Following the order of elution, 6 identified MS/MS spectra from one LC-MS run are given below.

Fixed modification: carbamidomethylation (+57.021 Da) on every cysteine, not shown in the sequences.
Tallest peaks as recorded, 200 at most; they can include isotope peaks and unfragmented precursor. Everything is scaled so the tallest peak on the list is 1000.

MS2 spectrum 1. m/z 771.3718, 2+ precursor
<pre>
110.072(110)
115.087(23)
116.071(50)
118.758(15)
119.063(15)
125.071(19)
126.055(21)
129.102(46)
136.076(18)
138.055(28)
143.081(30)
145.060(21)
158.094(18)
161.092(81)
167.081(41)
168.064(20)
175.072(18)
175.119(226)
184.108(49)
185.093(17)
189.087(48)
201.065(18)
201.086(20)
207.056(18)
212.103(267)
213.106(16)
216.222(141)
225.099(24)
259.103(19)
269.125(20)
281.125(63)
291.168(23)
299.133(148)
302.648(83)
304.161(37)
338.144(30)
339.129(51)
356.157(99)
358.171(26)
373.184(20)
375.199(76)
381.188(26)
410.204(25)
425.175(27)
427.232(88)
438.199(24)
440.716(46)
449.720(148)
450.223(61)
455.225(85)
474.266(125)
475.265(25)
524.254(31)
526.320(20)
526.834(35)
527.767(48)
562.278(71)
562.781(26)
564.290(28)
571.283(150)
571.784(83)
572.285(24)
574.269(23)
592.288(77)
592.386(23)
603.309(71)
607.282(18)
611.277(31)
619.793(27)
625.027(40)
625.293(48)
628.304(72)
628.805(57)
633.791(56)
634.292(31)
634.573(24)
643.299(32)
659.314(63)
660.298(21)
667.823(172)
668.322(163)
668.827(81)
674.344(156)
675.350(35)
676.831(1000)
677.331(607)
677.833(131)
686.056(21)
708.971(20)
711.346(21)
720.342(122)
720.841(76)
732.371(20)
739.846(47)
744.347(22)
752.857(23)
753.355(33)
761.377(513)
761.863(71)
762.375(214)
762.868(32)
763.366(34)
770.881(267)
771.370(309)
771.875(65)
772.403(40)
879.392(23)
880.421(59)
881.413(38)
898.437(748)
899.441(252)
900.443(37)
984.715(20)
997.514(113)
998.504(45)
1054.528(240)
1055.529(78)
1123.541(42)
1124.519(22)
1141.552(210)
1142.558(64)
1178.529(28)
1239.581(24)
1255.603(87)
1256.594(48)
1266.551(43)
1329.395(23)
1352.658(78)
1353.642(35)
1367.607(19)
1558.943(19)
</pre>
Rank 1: TSPNSGVHSAEVAER with an M+1 precursor
Probability: 99%
Modifications: none
Matched intensity: 76%
Bonds covered: 14 of 14
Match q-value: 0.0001
Fragment ions: imm(H) (110.072); internal SG (145.060); y1-NH3 (158.094); a2 (161.092); internal SP-H2O (167.081); y1 (175.119); internal PN-CO (184.108); internal SP (185.093); b2 (189.087); internal AE (201.086); internal PN (212.103); internal PN 13C (213.106); internal HS (225.099); internal NSG (259.103); internal SPN-H2O (281.125); internal SPN (299.133); y2 (304.161); internal PNSG (356.157); y3-NH3 (358.171); y3 (375.199); y7++ (381.188); internal HSAE (425.175); y8-H2O++ (440.716); y8++ (449.720); y8++ 13C (450.223); internal PNSGV (455.225); y4 (474.266); y4 13C (475.265); y10++ (527.767); y11-H2O++ (562.278); y11-H2O++ 13C (562.781); y11++ (571.283); y11++ 13C (571.784); y11++ 13C2 (572.285); y5 (603.309); y12-NH3++ (619.793); b7-H2O (625.293); y12++ (628.304); y12++ 13C (628.805); b7 (643.299); y13-H2O++ (667.823); y13-H2O++ 13C (668.322); y13-H2O++ 13C2 (668.827); y6 (674.344); y6 13C (675.350); y13++ (676.831); y13++ 13C (677.331); y13++ 13C2 (677.833); y14-H2O++ (711.346); y14++ (720.342); y14++ 13C (720.841); y7-NH3 (744.347); y7 (761.377); precursor-H2O++ (761.863); y7 13C (762.375); y8-H2O (880.421); y8-NH3 (881.413); y8 (898.437); y8 13C (899.441); y8 13C2 (900.443); y9 (997.514); y10 (1054.528); y10 13C (1055.529); y11-H2O (1123.541); y11 (1141.552); y11 13C (1142.558); y12 (1255.603); y13 (1352.658)

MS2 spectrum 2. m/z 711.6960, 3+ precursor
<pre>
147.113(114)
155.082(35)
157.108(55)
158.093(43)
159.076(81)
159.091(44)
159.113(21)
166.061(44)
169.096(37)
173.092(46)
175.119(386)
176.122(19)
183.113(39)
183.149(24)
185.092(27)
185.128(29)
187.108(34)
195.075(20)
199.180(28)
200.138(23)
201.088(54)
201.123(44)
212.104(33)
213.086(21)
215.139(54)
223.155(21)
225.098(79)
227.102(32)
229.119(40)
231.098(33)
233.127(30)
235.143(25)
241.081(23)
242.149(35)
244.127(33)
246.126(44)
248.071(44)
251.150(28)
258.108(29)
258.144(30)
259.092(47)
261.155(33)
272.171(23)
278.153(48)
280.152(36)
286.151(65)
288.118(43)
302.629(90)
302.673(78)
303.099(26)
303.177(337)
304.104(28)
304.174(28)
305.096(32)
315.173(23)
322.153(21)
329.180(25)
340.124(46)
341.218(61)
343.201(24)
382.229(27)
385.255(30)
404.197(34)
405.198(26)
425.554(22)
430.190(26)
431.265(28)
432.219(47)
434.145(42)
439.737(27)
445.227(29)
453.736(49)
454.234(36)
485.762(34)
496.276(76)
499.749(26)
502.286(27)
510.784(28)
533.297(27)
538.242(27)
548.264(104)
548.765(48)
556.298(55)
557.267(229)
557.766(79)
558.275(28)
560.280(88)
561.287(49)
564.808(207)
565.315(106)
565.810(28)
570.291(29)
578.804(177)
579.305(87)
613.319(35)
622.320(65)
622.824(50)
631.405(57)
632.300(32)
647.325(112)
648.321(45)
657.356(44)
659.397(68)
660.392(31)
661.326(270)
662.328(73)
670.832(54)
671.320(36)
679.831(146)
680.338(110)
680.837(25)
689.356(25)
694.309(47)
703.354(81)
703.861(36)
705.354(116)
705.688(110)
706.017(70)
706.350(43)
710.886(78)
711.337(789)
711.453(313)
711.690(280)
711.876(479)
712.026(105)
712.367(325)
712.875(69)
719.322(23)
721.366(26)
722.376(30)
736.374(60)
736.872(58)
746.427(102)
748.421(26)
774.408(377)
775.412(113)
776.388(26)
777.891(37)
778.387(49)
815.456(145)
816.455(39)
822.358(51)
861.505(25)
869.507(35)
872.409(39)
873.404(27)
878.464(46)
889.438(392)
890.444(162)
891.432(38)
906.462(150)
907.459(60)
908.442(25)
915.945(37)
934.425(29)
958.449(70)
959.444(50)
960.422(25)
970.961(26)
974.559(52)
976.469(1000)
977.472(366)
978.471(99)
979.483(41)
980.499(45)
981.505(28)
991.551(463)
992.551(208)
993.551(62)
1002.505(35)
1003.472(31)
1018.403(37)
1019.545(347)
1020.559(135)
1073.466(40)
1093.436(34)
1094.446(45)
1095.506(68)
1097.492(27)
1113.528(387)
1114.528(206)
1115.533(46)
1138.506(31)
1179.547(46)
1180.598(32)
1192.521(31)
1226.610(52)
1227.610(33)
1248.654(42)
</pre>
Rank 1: RKFQVSCIHSDLTQEQR with an M+1 precursor
Probability: 99%
Modifications: only the fixed ones
Matched intensity: 57%
Bonds covered: 12 of 16
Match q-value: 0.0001
Fragment ions: y1-H2O (157.108); y1-NH3 (158.093); internal VS-CO (159.113); internal VS-H2O (169.096); y1 (175.119); y1 13C (176.122); internal VS (187.108); internal DL-CO (201.123); internal LT (215.139); internal IH-CO (223.155); internal HS (225.098); internal DL (229.119); internal SC (248.071); internal IH (251.150); internal QE (258.108); y2-NH3 (286.151); y2 (303.177); internal HSD (340.124); y3 (432.219); y7++ (445.227); b7++ (453.736); b7++ 13C (454.234); y9-H2O++ (548.264); y9-H2O++ 13C (548.765); y9++ (557.267); y9++ 13C (557.766); y4 (560.280); y4 13C (561.287); b9-NH3++ (570.291); b9++ (578.804); b9++ 13C (579.305); b10-H2O++ (613.319); b10++ (622.320); b10++ 13C (622.824); a5 (631.405); b5 (659.397); y5 (661.326); y5 13C (662.328); b11-H2O++ (670.832); b11-NH3++ (671.320); b11++ (679.831); b11++ 13C (680.338); b11++ 13C2 (680.837); precursor-H2O+++ (705.354); precursor-H2O+++ 13C (705.688); precursor-H2O+++ 13C2 (706.017); precursor-H2O+++ 13C3 (706.350); b12++ (736.374); b12++ 13C (736.872); b6 (746.427); y6 (774.408); y6 13C (775.412); b13-H2O++ (777.891); b13-NH3++ (778.387); y7-NH3 (872.409); a7 (878.464); y7 (889.438); y7 13C (890.444); b7 (906.462); b7 13C (907.459); y8-H2O (958.449); y8-H2O 13C (959.444); b16-NH3++ (970.961); y8 (976.469); y8 13C (977.472); y8 13C2 (978.471); y8 13C3 (979.483); a8 (991.551); a8 13C (992.551); a8 13C2 (993.551); b8 (1019.545); y9-H2O (1095.506); y9 (1113.528); y9 13C (1114.528); y9 13C2 (1115.533); y10 (1226.610); y10 13C (1227.610)

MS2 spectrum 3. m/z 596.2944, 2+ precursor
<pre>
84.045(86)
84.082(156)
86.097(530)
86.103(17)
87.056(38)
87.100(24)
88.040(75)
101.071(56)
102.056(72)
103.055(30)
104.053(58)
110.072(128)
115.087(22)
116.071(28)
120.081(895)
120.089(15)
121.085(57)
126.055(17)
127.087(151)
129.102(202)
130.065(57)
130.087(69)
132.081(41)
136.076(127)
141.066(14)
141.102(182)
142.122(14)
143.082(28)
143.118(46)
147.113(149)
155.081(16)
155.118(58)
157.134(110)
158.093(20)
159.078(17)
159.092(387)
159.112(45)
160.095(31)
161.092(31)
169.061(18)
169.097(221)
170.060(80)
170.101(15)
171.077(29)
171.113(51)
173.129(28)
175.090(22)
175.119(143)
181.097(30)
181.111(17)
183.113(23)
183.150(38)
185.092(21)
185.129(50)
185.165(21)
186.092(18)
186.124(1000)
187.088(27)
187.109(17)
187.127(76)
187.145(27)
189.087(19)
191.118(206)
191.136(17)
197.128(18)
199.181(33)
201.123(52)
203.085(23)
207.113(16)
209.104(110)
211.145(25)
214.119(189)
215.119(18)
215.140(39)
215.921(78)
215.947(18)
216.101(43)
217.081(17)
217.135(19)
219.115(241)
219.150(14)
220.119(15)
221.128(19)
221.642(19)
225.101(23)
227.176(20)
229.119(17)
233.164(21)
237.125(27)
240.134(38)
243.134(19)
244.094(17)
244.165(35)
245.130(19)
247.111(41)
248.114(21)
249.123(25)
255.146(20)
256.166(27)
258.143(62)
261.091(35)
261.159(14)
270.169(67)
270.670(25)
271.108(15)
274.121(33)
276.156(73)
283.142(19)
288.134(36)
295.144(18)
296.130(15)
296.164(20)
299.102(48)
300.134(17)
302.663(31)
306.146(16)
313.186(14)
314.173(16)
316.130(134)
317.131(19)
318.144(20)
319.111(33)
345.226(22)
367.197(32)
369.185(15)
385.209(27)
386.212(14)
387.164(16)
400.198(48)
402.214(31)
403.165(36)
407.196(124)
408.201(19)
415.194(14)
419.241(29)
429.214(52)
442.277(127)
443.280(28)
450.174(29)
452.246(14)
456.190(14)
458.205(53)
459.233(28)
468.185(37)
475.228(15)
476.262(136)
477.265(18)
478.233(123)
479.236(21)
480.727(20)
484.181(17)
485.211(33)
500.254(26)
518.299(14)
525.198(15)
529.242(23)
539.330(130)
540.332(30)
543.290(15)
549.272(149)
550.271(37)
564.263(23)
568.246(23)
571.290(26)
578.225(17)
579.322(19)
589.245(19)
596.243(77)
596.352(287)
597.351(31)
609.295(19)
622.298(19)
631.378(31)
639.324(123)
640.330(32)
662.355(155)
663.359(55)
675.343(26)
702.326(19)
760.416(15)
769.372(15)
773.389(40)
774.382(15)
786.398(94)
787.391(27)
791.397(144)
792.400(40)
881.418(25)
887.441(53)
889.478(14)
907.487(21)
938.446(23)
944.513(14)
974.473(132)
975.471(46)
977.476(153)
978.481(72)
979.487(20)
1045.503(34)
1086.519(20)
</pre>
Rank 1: NVWEIAAMEK with an M+1 precursor
Probability: 90%
Modifications: none
Matched intensity: 39%
Bonds covered: 8 of 9
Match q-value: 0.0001
Fragment ions: imm(E-H2O) (84.045); imm(K-NH3) (84.082); imm(L/I) (86.097); a1 (87.056); imm(L/I) 13C (87.100); imm(E) (102.056); imm(M) (104.053); y1-H2O (129.102); y1-NH3 (130.087); y1 (147.113); imm(W) (159.092); imm(W) 13C (160.095); a2 (186.124); a2 13C (187.127); b2 (214.119); internal IAA (256.166); y2-H2O (258.143); internal AAM (274.121); y2 (276.156); internal EIA (314.173); internal EIAA (385.209); internal EIAA 13C (386.212); b3 (400.198); internal AAME (403.165); y3 (407.196); y3 13C (408.201); internal WEI (429.214); y4 (478.233); y4 13C (479.236); y8-NH3++ (480.727); internal WEIA (500.254); b4 (529.242); y5 (549.272); y5 13C (550.271); y6 (662.355); y6 13C (663.359); y7-H2O (773.389); y7 (791.397); y7 13C (792.400); y8 (977.476); y8 13C (978.481); y8 13C2 (979.487)

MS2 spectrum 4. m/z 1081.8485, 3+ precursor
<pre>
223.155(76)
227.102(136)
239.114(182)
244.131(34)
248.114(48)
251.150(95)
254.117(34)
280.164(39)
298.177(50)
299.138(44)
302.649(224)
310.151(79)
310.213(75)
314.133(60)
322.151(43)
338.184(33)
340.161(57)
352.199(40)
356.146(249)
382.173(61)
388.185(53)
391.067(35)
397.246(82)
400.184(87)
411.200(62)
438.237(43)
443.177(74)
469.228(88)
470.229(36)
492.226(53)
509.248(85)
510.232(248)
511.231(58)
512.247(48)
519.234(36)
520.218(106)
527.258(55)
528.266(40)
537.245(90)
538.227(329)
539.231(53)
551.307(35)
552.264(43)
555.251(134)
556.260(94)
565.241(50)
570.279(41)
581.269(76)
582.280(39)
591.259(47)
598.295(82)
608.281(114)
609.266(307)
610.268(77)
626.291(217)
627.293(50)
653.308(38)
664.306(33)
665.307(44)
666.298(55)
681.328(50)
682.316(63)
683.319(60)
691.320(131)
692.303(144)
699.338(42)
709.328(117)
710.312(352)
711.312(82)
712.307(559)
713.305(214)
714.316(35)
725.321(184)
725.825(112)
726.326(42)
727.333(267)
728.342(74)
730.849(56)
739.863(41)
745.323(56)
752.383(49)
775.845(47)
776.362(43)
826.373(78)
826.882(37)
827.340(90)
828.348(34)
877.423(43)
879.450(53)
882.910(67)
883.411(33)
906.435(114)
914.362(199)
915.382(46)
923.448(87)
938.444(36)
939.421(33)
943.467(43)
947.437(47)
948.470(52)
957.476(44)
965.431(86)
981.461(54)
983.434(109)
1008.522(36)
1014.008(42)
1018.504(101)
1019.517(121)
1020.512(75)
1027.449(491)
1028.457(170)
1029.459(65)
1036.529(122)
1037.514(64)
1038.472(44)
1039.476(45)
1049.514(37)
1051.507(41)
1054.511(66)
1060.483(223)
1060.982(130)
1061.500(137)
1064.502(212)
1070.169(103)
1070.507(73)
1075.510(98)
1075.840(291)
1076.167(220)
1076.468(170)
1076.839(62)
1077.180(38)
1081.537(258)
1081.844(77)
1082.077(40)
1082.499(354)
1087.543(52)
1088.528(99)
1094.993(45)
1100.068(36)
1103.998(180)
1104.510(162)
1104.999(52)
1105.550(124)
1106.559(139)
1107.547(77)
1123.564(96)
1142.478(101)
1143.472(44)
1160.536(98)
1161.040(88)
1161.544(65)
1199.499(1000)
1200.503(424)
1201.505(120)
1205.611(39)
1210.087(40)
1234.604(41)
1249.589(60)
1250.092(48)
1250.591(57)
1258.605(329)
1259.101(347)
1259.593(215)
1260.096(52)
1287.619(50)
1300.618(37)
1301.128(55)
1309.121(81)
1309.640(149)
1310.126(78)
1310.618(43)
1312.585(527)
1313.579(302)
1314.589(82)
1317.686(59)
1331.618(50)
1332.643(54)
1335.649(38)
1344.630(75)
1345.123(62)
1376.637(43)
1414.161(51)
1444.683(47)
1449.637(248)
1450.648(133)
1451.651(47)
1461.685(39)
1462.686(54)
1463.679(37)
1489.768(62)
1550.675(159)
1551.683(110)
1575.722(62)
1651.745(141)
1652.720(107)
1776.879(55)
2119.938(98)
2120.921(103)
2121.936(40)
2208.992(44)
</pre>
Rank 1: QSTTHATPVLSPEELTTHLGDLSDFCTER with an M+1 precursor
Probability: 99%
Modifications: only the fixed ones
Matched intensity: 70%
Bonds covered: 20 of 28
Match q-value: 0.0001
Fragment ions: internal HL-CO (223.155); internal PE (227.102); internal TH (239.114); internal HL (251.150); internal TPV-H2O (280.164); internal TPV (298.177); b3-H2O (299.138); internal THA (310.151); internal PVL (310.213); internal SPE (314.133); internal TTH-H2O (322.151); internal TTH (340.161); internal THL (352.199); internal PEE (356.146); y3-NH3 (388.185); internal PVLS (397.246); b4-H2O (400.184); internal TTHA (411.200); internal SPEE (443.177); internal PEEL (469.228); internal PEEL 13C (470.229); a5 (527.258); a5 13C (528.266); b5-H2O (537.245); b5-NH3 (538.227); b5-NH3 13C (539.231); b5 (555.251); b5 13C (556.260); y4 (565.241); internal PEELT (570.279); y10-H2O++ (591.259); a6 (598.295); b6-H2O (608.281); b6-NH3 (609.266); b6-NH3 13C (610.268); b6 (626.291); b6 13C (627.293); a7 (699.338); b7-H2O (709.328); b7-NH3 (710.312); b7-NH3 13C (711.312); y5 (712.307); y5 13C (713.305); y12++ (725.321); y12++ 13C (725.825); y12++ 13C2 (726.326); b7 (727.333); b7 13C (728.342); b14-H2O++ (730.849); b14++ (739.863); y13++ (775.845); y14++ (826.373); y14++ 13C (826.882); y6 (827.340); y6 13C (828.348); y15++ (882.910); y15++ 13C (883.411); b9-NH3 (906.435); y7 (914.362); b9 (923.448); y16-H2O++ (938.444); y16++ (947.437); b18-NH3++ (957.476); b19-NH3++ (1014.008); b10-NH3 (1019.517); b10-NH3 13C (1020.512); y8 (1027.449); y8 13C (1028.457); y8 13C2 (1029.459); b10 (1036.529); y18++ (1060.483); y18++ 13C (1060.982); precursor-H2O+++ (1075.510); precursor-NH3+++ (1075.840); precursor-NH3+++ 13C (1076.167); y19-H2O++ (1094.993); y19++ (1103.998); b11-H2O (1105.550); b11-NH3 (1106.559); b11 (1123.564); y9 (1142.478); y9 13C (1143.472); y20++ (1160.536); y20++ 13C (1161.040); y20++ 13C2 (1161.544); y10 (1199.499); y10 13C (1200.503); y10 13C2 (1201.505); y21++ (1210.087); y22-H2O++ (1249.589); y22-H2O++ 13C (1250.092); y22-H2O++ 13C2 (1250.591); y22++ (1258.605); y22++ 13C (1259.101); y22++ 13C2 (1259.593); y22++ 13C3 (1260.096); y23-NH3++ (1300.618); y23-NH3++ 13C (1301.128); y23++ (1309.121); y11 (1312.585); y11 13C (1313.579); y11 13C2 (1314.589); b13-NH3 (1332.643); y24-H2O++ (1335.649); y24++ (1344.630); y24++ 13C (1345.123); y12 (1449.637); y12 13C (1450.648); y12 13C2 (1451.651); b14-NH3 (1461.685); b14-NH3 13C (1462.686); b14-NH3 13C2 (1463.679); y13 (1550.675); y13 13C (1551.683); y14 (1651.745); b17-NH3 (1776.879); y18 (2119.938)

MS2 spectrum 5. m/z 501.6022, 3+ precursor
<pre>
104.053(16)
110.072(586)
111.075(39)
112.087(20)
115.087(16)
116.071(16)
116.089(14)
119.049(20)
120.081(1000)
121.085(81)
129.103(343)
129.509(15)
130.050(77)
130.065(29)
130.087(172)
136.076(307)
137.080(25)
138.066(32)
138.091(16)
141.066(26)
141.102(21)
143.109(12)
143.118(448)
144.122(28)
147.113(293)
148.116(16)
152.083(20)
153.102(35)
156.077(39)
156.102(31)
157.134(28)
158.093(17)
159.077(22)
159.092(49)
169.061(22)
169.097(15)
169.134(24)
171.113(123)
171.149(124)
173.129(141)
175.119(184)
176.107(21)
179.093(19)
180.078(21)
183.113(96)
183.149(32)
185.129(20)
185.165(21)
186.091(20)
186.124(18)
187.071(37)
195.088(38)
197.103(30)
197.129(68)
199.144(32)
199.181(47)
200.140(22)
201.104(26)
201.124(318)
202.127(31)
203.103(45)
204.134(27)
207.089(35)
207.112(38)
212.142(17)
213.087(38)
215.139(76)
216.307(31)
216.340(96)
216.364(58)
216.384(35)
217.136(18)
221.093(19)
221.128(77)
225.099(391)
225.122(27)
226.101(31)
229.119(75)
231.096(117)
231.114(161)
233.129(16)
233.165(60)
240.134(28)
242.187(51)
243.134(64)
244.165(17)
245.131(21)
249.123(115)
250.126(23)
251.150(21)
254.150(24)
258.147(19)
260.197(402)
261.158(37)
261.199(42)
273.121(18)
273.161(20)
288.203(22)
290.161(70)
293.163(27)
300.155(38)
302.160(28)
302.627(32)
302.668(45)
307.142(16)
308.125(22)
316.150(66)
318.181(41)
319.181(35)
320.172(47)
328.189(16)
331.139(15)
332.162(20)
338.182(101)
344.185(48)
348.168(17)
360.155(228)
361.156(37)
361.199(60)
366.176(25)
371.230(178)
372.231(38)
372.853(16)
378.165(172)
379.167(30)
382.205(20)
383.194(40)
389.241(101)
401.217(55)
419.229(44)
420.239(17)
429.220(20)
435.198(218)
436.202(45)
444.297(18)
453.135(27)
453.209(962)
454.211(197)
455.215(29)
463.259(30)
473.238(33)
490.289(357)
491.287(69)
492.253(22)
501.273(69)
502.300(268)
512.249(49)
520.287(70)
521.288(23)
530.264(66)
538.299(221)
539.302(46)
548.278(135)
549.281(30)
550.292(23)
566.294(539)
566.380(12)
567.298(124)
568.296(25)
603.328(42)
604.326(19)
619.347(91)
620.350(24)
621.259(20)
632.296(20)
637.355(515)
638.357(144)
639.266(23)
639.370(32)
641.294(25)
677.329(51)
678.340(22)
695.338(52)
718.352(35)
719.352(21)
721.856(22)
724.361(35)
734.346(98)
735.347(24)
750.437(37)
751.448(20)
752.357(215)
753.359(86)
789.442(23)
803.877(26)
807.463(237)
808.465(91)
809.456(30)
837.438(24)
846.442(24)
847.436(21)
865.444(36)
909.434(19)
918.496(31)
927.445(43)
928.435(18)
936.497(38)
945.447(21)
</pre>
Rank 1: HSLDIEGLFTEIK with an M+1 precursor
Probability: 99%
Modifications: none
Matched intensity: 74%
Bonds covered: 11 of 12
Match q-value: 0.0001
Fragment ions: imm(H) (110.072); imm(H) 13C (111.075); imm(F) (120.081); imm(F) 13C (121.085); y1-H2O (129.103); y1-NH3 (130.087); internal GL-CO (143.118); internal GL-CO 13C (144.122); y1 (147.113); y1 13C (148.116); internal EG-CO (159.077); internal EG-H2O (169.061); internal GL (171.113); internal SL-CO (173.129); internal SL-H2O (183.113); internal EG (187.071); a2 (197.103); internal SL (201.124); internal SL 13C (202.127); internal TE-CO (203.103); b2-H2O (207.089); internal TE-H2O (213.087); internal IE-CO (215.139); internal FT-CO (221.128); b2 (225.099); internal IE-H2O (225.122); b2 13C (226.101); internal LD (229.119); internal TE (231.096); internal FT-H2O (231.114); internal LF-CO (233.165); y2-H2O (242.187); internal IE (243.134); internal FT (249.123); internal FT 13C (250.126); y2 (260.197); internal LF (261.158); y2 13C (261.199); internal IEG (300.155); internal SLD (316.150); internal GLF (318.181); b3-H2O (320.172); b3 (338.182); b6++ (348.168); internal FTE-H2O (360.155); internal FTE-H2O 13C (361.156); y3-H2O (371.230); y3-H2O 13C (372.231); internal FTE (378.165); internal FTE 13C (379.167); y3 (389.241); internal GLFT (419.229); b4-H2O (435.198); b4-H2O 13C (436.202); b4 (453.209); b4 13C (454.211); b4 13C2 (455.215); y4 (490.289); a5 (538.299); a5 13C (539.302); b5-H2O (548.278); b5-H2O 13C (549.281); b5 (566.294); b5 13C (567.298); b5 13C2 (568.296); y5-H2O (619.347); y5-H2O 13C (620.350); y5 (637.355); y5 13C (638.357); b6-H2O (677.329); b6 (695.338); a7 (724.361); b7-H2O (734.346); b7-H2O 13C (735.347); y6 (750.437); b7 (752.357); b7 13C (753.359); y7 (807.463); y7 13C (808.465); b8 (865.444); y8-H2O (918.496); y8 (936.497)

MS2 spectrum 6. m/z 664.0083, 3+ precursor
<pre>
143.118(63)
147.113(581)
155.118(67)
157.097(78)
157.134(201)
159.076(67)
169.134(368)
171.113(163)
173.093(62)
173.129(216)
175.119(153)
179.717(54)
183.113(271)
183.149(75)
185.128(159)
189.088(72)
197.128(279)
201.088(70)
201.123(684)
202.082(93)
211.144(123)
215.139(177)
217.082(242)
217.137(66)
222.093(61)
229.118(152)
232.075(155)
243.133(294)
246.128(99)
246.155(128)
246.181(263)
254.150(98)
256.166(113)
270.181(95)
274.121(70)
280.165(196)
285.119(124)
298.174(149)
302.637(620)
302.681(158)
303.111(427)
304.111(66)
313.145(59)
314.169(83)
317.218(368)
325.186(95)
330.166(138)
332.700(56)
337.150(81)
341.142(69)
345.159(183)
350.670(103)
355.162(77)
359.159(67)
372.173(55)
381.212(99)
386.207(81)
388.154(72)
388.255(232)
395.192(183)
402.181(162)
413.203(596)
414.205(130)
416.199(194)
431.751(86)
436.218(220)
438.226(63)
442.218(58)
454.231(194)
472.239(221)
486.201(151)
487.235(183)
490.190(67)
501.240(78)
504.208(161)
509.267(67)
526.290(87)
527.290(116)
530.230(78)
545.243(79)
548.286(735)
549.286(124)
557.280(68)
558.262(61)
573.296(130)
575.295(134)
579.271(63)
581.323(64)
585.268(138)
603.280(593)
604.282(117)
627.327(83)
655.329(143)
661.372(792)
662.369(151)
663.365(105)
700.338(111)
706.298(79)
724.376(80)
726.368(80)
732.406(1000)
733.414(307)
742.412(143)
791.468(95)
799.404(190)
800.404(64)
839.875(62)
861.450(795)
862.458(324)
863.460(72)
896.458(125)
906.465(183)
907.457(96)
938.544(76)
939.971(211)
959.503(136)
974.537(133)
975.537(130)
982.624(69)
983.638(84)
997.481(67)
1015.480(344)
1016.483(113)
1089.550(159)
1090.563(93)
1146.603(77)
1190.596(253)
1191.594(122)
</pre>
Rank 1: LGVSDMPVTDLEALCAAVK with an M+1 precursor
Probability: 99%
Modifications: only the fixed ones
Matched intensity: 53%
Bonds covered: 16 of 18
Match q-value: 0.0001
Fragment ions: a2 (143.118); y1 (147.113); b2 (171.113); y2 (246.181); b3 (270.181); internal PVT-H2O (280.165); internal PVT (298.174); internal CAA (303.111); internal LEA (314.169); y3 (317.218); internal TDL (330.166); internal ALC (345.159); internal GVSD (359.159); y4 (388.255); internal CAAV (402.181); internal PVTD (413.203); internal PVTD 13C (414.205); internal ALCA (416.199); b5-H2O (454.231); b5 (472.239); internal PVTDL (526.290); internal PVTDL 13C (527.290); y5 (548.286); y5 13C (549.286); b6-H2O (585.268); b6 (603.280); b6 13C (604.282); internal PVTDLE (655.329); y6 (661.372); y6 13C (662.369); b7 (700.338); y7 (732.406); y7 13C (733.414); b8 (799.404); b8 13C (800.404); y8 (861.450); y8 13C (862.458); y8 13C2 (863.460); y9 (974.537); y9 13C (975.537); b10 (1015.480); b10 13C (1016.483); y10 (1089.550); y10 13C (1090.563); y11 (1190.596); y11 13C (1191.594)

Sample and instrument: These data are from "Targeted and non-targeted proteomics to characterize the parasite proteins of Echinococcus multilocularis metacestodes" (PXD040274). Origin (species): Echinococcus multilocularis. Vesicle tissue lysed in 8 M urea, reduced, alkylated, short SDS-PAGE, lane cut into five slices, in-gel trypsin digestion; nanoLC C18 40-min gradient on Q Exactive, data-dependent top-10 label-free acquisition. Conditions of this sample: material: metacestode vesicle tissue; method: nanoLC C18, Q Exactive, data-dependent label-free. Protease: trypsin. MS/MS fragmentation: HCD.